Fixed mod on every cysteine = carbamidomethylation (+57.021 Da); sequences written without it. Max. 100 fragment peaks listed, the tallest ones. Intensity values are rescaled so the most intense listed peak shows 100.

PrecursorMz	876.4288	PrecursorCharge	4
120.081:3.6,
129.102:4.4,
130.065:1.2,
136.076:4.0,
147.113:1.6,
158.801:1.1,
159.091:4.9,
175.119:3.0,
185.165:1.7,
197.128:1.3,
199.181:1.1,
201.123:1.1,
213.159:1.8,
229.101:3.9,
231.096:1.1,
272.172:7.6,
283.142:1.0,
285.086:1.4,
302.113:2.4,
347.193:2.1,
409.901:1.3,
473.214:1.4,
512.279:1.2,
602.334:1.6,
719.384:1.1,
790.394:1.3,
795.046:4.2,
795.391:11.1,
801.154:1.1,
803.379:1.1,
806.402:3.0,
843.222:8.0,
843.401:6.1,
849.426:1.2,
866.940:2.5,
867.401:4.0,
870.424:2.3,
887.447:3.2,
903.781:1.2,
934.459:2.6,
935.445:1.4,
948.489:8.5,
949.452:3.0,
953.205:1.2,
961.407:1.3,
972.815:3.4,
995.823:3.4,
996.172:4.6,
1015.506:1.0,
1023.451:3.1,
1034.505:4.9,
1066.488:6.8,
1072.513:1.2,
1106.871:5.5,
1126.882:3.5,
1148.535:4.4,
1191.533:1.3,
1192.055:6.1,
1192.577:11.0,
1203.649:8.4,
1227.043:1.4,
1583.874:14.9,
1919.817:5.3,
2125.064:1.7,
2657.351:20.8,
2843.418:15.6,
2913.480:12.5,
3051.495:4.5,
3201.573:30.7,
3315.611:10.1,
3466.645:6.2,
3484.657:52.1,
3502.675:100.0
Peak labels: 159.091 [immonium W], 175.119 [y(1)+], 302.113 [b(2)+], 801.154 [y(28)++++], 948.489 [y(24)+++], 1583.874 [y(14)+], 1919.817 [b(16)+], 2657.351 [y(23)+], 2843.418 [y(24)+], 3201.573 [y(28)+], 3502.675 [prec+]
Ranked matches:
- WDTDAAWGMDRVEEKEPEVTISSIRPISER (toss-up, 60%)

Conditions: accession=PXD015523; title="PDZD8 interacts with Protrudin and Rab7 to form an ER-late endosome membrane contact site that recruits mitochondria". Source species: Homo sapiens. The sample: strain: HCT116; material: cells; treatment: DSP crosslinking; extract: immunoprecipitation, on-bead tryptic digest. Cleaved with trypsin. Source instrument: Q Exactive Plus. Charge deconvolution was applied to those fragments whose charge was readable.